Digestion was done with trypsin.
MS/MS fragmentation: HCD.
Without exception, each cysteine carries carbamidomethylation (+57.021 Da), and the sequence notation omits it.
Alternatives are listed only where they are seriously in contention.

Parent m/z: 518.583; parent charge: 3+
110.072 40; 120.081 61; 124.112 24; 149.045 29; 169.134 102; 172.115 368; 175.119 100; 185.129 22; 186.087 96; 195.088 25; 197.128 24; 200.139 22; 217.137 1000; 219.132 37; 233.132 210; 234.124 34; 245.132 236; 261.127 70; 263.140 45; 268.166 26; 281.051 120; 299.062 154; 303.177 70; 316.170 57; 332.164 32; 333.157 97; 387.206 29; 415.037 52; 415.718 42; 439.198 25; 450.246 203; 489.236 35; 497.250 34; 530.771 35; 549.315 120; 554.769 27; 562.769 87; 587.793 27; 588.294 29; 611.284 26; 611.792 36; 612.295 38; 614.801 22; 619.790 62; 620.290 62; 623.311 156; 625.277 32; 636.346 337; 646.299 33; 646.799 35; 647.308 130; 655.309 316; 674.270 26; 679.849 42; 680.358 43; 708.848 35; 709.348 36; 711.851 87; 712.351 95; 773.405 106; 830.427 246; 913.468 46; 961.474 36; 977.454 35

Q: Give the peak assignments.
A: imm H at 110.072, imm F at 120.081, y1 at 175.119, int. LA at 185.129, int. AN at 186.087, int. GH at 195.088, a2 at 217.137, b2 at 245.132, y2 at 303.177, b3 at 316.170, int. ANF at 333.157, y6²⁺ at 387.206, y7²⁺ at 415.718, y3 at 450.246, y8²⁺ at 489.236, p-CH4SO³⁺ at 497.250, y9-CH4SO²⁺ at 530.771, y4 at 549.315, y9²⁺ at 562.769, y10-CH4SO²⁺ at 587.793, y10-CH4SO²⁺ 13C at 588.294, y10²⁺ at 619.790, y10²⁺ 13C at 620.290, y11-CH4SO²⁺ at 623.311, y5 at 636.346, y11-H2O²⁺ at 646.299, y11-NH3²⁺ at 646.799, y11²⁺ at 655.309, y12-CH4SO²⁺ at 679.849, y12²⁺ at 711.851, y12²⁺ 13C at 712.351, y6 at 773.405, y7 at 830.427, y8-CH4SO at 913.468, y8 at 977.454

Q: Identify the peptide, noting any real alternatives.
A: MLANFM(+15.99)GHSVFQR (99%)